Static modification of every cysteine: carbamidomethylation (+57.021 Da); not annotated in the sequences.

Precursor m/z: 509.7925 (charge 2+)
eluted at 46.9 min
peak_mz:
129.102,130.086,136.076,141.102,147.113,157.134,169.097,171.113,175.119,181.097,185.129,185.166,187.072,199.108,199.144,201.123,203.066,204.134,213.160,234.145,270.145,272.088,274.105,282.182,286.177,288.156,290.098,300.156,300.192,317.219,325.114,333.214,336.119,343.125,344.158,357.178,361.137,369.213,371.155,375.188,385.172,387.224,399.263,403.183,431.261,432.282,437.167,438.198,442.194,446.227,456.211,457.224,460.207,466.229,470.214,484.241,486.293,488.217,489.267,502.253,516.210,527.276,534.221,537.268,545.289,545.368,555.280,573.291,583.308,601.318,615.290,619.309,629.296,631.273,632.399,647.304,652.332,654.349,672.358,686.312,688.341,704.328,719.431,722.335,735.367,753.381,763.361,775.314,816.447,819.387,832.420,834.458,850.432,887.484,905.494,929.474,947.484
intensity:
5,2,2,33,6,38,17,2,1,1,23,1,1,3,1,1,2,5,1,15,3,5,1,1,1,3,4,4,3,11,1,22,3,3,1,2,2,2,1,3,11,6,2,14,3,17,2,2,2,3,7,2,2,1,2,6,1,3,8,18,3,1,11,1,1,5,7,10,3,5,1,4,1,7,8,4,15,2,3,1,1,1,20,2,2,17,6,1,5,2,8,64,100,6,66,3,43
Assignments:
- y1+ +K, 147.113
- y2+ +S, 234.145
- y3+ +V, 333.214
- y4+ +V, 432.282
- y5+ +I, 545.368
- y6+ +S, 632.399
- y7+ +S, 719.431
- y8+ +D, 834.458
- y9+ +A, 905.494
- b2+ +IA, 185.129
- b3+ +D, 300.156
- y1-H2O+, 129.102
- y1-NH3+, 130.086
- y8-H2O+, 816.447
- y9-H2O+, 887.484
- b5-H2O+, 456.211
- a2+, 157.134
- internal SSI-H2O, 270.145
- internal DSS-H2O, 272.088
- internal ADS, 274.105
- internal SIV-H2O, 282.182
- internal VVS, 286.177
- internal SSI, 288.156
- internal DSS, 290.098
- internal SIV, 300.192
- internal ADSS, 361.137
- internal SSIV, 387.224
- internal SIVV, 399.263
- internal DSSI, 403.183
Possible sequences:
* IADSSIVVSK 99%
Modified residues: none; Calculated monoisotopic mass: 1017.5706 Da; Intensity explained: 45%; Cleavages seen: 9 of 9; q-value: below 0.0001; From protein: Uncharacterized protein (g.19902, A0A1B6FVL1); Precursor neutral mass: 1017.570 Da; Order taken from the database: none
Another precursor seems to contribute: APPTYGDLGK (2+), giving b2+ 169.097, y2+ 204.134, y3+ 317.219, y5+ 489.267, y6+ 652.332, y7+ 753.381, y8+ 850.432, y9+ 947.484

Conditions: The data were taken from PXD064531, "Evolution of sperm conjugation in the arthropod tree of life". Conditions of this sample: organism: Cuerna striata; material: spermatostyles (pooled from several males); extract: SDS-PAGE gel slice, in-gel tryptic digest; fraction: gel slice 3. The proteins had been digested by trypsin. Measured on Orbitrap Fusion Lumos.